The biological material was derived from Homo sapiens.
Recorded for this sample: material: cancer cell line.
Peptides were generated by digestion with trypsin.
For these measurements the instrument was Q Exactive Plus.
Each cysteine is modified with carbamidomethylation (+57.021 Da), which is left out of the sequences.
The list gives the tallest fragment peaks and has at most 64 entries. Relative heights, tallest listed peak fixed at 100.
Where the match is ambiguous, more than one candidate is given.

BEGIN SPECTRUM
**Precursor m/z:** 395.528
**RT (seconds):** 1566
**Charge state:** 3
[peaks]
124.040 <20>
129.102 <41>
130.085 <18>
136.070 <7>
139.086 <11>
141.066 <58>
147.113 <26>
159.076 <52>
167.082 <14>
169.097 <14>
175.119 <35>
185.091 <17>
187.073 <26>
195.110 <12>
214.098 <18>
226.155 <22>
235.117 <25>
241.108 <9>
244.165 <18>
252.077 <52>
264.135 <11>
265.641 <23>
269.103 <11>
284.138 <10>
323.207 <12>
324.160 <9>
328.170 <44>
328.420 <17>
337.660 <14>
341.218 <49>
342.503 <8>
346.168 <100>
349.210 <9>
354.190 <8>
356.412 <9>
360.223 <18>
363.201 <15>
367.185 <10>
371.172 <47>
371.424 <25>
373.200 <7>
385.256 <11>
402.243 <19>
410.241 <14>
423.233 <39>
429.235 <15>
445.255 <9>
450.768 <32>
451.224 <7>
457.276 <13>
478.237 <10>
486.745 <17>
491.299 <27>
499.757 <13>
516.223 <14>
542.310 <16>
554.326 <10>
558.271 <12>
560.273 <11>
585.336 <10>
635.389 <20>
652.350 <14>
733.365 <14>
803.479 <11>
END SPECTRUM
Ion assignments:
y1+ 147.113
y2+ 244.165
y3+ 341.218
y6+ 733.365
y6++ 367.185
y8++ 451.224
y9++ 499.757
b2+ 187.073
y1-H2O+ 129.102
y1-NH3+ 130.085
y2-H2O+ 226.155
y3-H2O+ 323.207
y4-H3PO4+ 410.241
y6-H3PO4+ 635.389
y8-H3PO4+ 803.479
y8-H3PO4++ 402.243
y9-H3PO4++ 450.768
a2+ 159.076
int. PPAP 363.201
int. PPAPK 491.299
Putative peptide: GEPPAPKS[Phospho]PPK, 99%
PTMs: phosphorylation on S8
Calculated mass: 1183.5638 Da
Bond coverage: 6 of 10
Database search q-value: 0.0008
Protein match: Formin-like protein 1 (FMNL1, O95466)
Residues: 1024-1034
Species: Homo sapiens
Measured neutral mass: 1183.562 Da
Residues the ladder does not order: G1-E2, P4-A5, P6-S8